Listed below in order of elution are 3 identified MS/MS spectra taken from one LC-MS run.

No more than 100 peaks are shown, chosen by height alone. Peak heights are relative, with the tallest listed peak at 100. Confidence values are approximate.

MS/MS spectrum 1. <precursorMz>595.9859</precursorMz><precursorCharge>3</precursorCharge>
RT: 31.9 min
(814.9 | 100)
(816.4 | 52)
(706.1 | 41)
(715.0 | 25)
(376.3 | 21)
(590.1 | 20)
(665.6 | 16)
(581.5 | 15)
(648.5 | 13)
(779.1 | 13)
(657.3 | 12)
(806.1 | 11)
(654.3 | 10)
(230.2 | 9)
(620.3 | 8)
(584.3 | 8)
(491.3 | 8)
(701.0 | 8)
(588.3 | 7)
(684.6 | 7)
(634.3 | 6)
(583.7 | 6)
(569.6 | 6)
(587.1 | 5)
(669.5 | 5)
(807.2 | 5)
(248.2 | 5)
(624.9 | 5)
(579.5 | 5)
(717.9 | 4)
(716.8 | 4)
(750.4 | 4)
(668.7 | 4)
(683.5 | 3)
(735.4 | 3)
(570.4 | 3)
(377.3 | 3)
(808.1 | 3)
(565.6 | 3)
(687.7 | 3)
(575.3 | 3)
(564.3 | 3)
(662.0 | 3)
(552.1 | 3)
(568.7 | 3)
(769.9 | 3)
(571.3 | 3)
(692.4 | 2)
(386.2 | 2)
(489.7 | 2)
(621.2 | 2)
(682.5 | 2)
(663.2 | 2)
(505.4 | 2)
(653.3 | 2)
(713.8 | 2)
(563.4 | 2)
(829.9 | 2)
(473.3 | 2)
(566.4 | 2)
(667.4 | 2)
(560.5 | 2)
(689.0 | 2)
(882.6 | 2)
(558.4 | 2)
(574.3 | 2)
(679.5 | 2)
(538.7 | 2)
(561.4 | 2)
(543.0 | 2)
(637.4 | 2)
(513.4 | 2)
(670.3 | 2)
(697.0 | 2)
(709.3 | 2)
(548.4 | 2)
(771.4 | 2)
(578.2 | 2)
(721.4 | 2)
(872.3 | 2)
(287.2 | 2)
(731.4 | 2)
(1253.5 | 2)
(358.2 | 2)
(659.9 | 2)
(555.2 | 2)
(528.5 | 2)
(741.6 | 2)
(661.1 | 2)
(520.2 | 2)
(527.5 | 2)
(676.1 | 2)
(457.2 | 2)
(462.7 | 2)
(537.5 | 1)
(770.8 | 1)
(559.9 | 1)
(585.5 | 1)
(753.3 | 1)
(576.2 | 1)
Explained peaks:
y1 376.3
y1 M+1 377.3
y2-H2O 473.3
y2 491.3
b4 570.4
prec-H2O(3+) 590.1
y3 620.3
y3 M+1 621.2
b10(2+) 648.5
y9(2+) 665.6
b5-NH3 667.4
b5 684.6
y10(2+) 701.0
b11(2+) 706.1
y11(2+) 750.4
Possible sequences:
- (+229.16)-GVAINMVTEEDK(+229.16) with a sodium ion in place of a proton (+21.982 Da) (unlocalised)	high, 90%

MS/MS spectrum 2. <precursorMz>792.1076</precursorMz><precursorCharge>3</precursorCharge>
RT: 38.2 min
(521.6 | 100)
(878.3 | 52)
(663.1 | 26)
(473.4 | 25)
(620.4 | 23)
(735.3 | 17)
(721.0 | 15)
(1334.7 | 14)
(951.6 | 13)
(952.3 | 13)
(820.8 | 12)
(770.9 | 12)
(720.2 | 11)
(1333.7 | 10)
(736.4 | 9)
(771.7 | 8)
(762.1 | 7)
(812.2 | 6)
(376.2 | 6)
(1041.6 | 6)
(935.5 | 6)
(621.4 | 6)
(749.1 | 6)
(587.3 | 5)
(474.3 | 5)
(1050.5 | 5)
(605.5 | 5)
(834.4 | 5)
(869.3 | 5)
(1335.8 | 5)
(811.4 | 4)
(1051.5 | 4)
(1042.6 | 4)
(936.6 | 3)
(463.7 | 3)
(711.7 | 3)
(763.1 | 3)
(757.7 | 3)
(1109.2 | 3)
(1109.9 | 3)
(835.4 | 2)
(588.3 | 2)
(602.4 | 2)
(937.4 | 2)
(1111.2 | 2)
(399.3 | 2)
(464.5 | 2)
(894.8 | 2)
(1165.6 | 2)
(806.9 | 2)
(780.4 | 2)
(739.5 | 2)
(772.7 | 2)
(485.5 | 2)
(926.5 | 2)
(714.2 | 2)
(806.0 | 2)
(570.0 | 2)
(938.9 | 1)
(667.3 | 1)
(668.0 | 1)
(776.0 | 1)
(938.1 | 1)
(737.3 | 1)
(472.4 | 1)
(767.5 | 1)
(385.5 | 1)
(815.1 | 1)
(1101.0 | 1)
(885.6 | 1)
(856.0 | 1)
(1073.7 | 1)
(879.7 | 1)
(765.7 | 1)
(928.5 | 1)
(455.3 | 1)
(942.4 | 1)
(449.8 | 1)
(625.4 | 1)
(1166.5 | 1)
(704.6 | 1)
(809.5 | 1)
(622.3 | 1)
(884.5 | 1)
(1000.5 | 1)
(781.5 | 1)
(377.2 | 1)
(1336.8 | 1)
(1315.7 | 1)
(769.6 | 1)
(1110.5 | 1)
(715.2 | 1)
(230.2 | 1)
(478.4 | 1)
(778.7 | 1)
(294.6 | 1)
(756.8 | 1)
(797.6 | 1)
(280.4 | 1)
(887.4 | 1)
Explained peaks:
y1 376.2
y1 M+1 377.2
b4(2+) 463.7
y2 473.4
y2 M+1 474.3
b5(2+) 521.6
b1 587.3
b1 M+1 588.3
y3-H2O 602.4
b7(2+) 605.5
y3 620.4
y3 M+1 621.4
b8(2+) 663.1
b9(2+) 720.2
y4 735.3
y4 M+1 736.4
b10(2+) 770.9
b11-H2O(2+) 811.4
b11(2+) 820.8
y5 834.4
y5 M+1 835.4
b12(2+) 878.3
y6 935.5
y6 M+1 936.6
b13(2+) 951.6
b5 1041.6
b5 M+1 1042.6
y7 1050.5
y7 M+1 1051.5
y10 1333.7
Possible sequences:
- (+229.16)-K(+229.16)PIEDPAN(+0.98)DTVDFPK(+229.16)	very high, 98%
Elemental formula: C99[13C]12H175N20[15N]3O33; Intensity explained: 70%

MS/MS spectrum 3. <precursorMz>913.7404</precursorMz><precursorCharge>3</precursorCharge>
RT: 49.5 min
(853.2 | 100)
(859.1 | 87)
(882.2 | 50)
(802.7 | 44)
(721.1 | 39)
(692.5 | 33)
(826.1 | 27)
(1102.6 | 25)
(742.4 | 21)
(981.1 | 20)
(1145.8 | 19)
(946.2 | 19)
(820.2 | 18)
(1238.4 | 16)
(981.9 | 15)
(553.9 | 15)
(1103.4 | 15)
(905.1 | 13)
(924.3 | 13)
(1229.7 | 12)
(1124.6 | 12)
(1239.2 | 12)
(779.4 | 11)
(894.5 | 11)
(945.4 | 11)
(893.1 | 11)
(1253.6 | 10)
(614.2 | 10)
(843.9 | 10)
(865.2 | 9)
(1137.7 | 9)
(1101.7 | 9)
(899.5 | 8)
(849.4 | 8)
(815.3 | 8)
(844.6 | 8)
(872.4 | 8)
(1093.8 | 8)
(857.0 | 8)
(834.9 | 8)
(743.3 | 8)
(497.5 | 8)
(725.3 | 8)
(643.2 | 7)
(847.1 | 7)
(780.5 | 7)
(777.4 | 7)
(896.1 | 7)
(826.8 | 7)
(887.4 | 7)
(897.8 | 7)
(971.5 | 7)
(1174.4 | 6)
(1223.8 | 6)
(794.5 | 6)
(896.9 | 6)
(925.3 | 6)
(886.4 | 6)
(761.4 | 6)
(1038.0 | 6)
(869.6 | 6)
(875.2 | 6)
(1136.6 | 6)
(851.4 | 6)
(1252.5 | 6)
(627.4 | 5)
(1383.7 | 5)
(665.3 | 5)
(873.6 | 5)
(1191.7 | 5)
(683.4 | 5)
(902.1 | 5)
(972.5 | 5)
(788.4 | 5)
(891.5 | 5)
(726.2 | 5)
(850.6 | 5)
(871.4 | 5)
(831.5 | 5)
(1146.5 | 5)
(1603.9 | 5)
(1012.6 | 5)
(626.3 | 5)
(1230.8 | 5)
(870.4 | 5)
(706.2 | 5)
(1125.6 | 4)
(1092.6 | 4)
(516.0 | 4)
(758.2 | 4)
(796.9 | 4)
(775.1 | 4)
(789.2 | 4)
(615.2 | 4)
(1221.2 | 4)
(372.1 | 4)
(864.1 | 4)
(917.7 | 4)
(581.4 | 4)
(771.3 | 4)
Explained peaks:
y6 665.3
b10(2+) 692.5
b4 706.2
b11(2+) 721.1
y7-H2O 761.4
y7 779.4
y7 M+1 780.5
b12(2+) 802.7
b13-H2O(2+) 843.9
b13(2+) 853.2
b6 924.3
b6 M+1 925.3
b15(2+) 945.4
b16(2+) 981.1
b17(2+) 1038.0
b8 1124.6
b8 M+1 1125.6
b19(2+) 1145.8
b21(2+) 1238.4
b9 1252.5
b10 1383.7
Possible sequences:
- (+229.16)-C(+57.02)DNSSMSLQMGYTQGANQSGQVF	high, 90%
Elemental formula: C109[13C]4H176N31[15N]O41S3; Intensity explained: 34%; Peptide ends: one end was not made by the enzyme

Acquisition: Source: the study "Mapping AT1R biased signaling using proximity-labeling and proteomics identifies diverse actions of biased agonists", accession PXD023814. Sample origin: Homo sapiens. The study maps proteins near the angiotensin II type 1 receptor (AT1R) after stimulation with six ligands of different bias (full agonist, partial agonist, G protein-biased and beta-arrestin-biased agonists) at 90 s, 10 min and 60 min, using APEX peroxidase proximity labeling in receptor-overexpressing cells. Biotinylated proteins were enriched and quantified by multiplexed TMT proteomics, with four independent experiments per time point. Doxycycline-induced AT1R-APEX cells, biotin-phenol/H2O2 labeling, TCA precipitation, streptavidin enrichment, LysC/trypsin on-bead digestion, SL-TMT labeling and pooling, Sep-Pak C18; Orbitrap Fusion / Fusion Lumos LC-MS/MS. Experimental condition: material: cells (streptavidin-enriched proximity-labeled proteins); genotype: doxycycline-inducible AT1R-APEX overexpression; extract: biotin-streptavidin enrichment; method: TMT multiplexed labeling, Orbitrap. Peptides were produced with trypsin as the protease. Precursors were fragmented using CID. Low-resolution MS/MS; allow 0.5 m/z on fragment masses.